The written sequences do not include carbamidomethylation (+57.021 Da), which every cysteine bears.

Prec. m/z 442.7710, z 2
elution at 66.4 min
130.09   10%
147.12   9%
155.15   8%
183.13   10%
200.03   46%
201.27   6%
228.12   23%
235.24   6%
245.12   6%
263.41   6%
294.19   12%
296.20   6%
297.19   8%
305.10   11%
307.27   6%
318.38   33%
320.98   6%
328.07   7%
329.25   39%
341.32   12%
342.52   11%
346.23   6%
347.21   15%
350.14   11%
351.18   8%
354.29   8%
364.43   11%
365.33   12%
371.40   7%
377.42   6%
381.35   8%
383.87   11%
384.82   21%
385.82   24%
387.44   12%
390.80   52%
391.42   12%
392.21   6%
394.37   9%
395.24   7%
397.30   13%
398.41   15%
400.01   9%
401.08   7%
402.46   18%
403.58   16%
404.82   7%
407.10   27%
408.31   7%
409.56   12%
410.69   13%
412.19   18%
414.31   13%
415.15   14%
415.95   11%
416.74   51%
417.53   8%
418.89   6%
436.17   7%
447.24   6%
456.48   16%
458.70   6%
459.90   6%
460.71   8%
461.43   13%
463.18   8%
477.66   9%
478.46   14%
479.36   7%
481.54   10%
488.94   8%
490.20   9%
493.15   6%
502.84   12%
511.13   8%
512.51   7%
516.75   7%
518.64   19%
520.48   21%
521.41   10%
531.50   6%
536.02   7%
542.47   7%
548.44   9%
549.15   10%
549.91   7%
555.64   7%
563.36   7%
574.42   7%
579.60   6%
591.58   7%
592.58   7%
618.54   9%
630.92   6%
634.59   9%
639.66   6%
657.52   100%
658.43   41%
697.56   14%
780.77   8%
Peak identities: 147.12 = y1, 294.19 = y2, 520.48 = y4, 657.52 = y5, 329.25 = y5^2, 228.12 = b2, 365.33 = b3, 478.46 = b4, 591.58 = b5, 347.21 = b3-H2O, 461.43 = b4-NH3, 574.42 = b5-NH3, 200.03 = a2, 658.43 = y5 M+1
Proposed peptide: NIHLLFK
Certainty: 99%
Modified residues: none | Chemical formula: C43H69N11O9 | Calculated mass: 883.5280 Da | Bond coverage: 5 of 6 | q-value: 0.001 | From protein: Ovalbumin-related protein X (SERPINB14C) (OVALX, A0A8V0YAS0) | Organism: Gallus gallus | Peptide ends: one end was not made by the enzyme

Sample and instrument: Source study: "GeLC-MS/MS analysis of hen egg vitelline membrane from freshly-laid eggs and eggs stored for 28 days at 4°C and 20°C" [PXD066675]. Origin (species): Gallus gallus. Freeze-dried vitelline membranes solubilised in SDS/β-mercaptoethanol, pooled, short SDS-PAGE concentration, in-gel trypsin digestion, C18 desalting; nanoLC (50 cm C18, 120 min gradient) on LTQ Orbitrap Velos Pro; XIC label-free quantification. The sample: strain: Lohmann Tradition laying hens; material: egg vitelline membrane; time: 28 days storage; treatment: storage at 20 °C. The proteins were cleaved with trypsin. MS/MS acquired on LTQ Orbitrap Velos. The fragment scans are low resolution (about ±0.5 m/z).